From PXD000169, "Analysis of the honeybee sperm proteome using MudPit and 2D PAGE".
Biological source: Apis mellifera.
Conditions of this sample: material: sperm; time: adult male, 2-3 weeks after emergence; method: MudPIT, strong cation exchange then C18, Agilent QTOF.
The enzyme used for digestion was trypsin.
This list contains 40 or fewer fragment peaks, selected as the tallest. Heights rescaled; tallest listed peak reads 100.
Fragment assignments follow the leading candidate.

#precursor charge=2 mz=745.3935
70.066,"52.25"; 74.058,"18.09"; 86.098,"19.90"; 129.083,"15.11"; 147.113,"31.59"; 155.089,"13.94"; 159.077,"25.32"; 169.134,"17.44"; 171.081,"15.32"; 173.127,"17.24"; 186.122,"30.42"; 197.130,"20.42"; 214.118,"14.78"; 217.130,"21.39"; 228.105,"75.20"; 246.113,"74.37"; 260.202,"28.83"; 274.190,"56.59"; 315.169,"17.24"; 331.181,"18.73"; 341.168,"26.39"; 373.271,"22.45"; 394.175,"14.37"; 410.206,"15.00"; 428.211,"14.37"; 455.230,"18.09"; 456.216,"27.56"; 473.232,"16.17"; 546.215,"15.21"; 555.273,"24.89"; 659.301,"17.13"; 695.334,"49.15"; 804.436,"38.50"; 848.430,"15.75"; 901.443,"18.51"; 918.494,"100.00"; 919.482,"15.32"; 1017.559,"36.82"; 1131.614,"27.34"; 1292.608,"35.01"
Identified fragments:
147.113 y1+ +K
260.202 y2+ +I
373.271 y3+ +L
804.436 y7+
918.494 y8+ +N
1017.559 y9+ +V
1131.614 y10+ +N
159.077 b2+ +TG
246.113 b3+ +S
473.232 b5+ +LN
901.443 y8-NH3+
228.105 b3-H2O+
455.230 b5-H2O+
456.216 b5-NH3+
555.273 b6-NH3+
74.058 a1+
186.122 int NV-CO
214.118 int NV
315.169 int SLN
86.098 imm L/I
919.482 y8+ 13C
Possible identities: {"TGSLNVNDTSQLIK": "almost certain, 99%"}
Elemental formula: C62H108N18O24; Error: -4.0 ppm; Cleavages seen: 9 of 13; Protein match: Pyruvate kinase (LOC413112, A0A7M7MGF2); Protein positions: 357-370; Species: Apis mellifera; Precursor neutral mass: 1488.772 Da